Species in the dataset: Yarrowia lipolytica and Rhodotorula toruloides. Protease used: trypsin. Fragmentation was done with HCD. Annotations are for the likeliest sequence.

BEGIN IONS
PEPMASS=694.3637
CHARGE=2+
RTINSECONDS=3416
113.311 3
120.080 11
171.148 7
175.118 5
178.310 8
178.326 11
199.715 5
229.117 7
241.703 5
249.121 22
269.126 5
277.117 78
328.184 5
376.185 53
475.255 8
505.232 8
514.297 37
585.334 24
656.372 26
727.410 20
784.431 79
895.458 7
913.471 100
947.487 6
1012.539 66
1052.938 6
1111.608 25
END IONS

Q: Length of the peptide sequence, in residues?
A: 13 residues long.

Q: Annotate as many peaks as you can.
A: 120.080 imm(F), 175.118 y1, 229.117 int EV, 249.121 a2, 277.117 b2, 328.184 int EVV, 376.185 b3, 475.255 b4, 514.297 y4, 585.334 y5, 656.372 y6, 727.410 y7, 784.431 y8, 895.458 y9-H2O, 913.471 y9, 1012.539 y10, 1111.608 y11

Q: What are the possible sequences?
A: FEVVEGAAAPLER (99%)

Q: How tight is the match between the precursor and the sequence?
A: Taking 694.3644 as the calculated m/z, the error equals -1.1 ppm.

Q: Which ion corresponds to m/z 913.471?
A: m/z 913.471 = y9; the last 9 residues (EGAAAPLER), charge 1+.

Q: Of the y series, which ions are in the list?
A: y1, y4, y5, y6, y7, y8, y9, y10 and y11.